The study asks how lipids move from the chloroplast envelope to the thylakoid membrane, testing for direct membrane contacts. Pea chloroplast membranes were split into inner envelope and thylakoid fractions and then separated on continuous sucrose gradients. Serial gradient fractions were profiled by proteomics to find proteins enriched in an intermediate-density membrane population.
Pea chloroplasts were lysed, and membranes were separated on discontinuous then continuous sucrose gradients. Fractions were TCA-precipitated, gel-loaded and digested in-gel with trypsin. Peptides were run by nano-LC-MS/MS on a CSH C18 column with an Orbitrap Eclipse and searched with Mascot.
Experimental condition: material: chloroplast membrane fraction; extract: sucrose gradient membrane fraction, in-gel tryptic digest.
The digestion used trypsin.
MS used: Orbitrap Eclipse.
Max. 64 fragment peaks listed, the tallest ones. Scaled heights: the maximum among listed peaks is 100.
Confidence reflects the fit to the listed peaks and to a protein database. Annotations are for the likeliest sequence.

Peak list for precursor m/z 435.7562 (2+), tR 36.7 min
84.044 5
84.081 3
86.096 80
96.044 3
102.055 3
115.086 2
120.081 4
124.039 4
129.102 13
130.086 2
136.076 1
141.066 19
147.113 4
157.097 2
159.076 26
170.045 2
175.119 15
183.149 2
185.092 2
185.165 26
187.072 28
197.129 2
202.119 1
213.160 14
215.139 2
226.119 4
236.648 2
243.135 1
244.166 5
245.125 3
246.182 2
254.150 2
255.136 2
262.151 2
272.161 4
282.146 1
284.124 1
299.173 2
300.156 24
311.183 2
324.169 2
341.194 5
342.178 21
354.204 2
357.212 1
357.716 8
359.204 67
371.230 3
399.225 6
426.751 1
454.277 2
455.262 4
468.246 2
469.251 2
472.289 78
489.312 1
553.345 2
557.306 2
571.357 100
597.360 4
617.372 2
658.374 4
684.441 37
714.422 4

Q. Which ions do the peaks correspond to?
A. 175.12 (y1), 262.15 (y2), 359.20 (y3), 472.29 (y4), 236.65 (y4++), 571.36 (y5), 684.44 (y6), 187.07 (b2), 300.16 (b3), 399.23 (b4), 245.13 (y2-NH3), 341.19 (y3-H2O), 342.18 (y3-NH3), 454.28 (y4-H2O), 455.26 (y4-NH3), 553.35 (y5-H2O), 282.15 (b3-H2O), 159.08 (a2), 272.16 (a3), 371.23 (a4), 426.75 (prec-H2O++), 157.10 (internal PS-CO), 185.09 (internal PS), 185.17 (internal IV-CO), 213.16 (internal IV), 215.14 (internal EI-CO), 243.14 (internal EI), 84.04 (immonium E-H2O), 86.10 (immonium L/I), 102.06 (immonium E)

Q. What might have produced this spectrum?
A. GEIVIPSR, 0.99

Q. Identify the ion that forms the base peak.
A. The ion y5 gives the peak at m/z 571.357; it corresponds to the last 5 residues (VIPSR), charge 1+.

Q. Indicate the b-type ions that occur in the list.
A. b2, b3 and b4.